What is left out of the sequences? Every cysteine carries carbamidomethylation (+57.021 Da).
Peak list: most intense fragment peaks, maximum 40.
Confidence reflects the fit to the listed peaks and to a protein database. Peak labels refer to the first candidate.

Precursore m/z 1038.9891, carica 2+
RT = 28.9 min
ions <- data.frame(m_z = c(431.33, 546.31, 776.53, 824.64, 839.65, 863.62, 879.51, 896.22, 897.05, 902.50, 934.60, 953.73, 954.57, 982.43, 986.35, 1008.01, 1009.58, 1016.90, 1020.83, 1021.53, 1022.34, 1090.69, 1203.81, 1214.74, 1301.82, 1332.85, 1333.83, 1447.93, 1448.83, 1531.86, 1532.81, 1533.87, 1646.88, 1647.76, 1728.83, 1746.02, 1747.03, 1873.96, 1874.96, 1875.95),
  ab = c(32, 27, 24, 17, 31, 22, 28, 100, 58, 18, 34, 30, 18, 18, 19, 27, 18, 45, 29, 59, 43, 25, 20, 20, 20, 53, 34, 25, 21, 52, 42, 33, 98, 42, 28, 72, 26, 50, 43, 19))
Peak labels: nothing assigned
ID: no peptide assigned

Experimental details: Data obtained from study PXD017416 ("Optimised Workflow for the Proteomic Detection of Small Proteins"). The sample is from Bacillus subtilis subsp. subtilis str. 168. Recorded for this sample: strain: 168 trp+; material: cells (intracellular proteins); extract: Lys-C digest; method: LTQ Orbitrap Elite, CID. The fragments were produced by CID. MS2 resolution: low (0.5 m/z tolerance).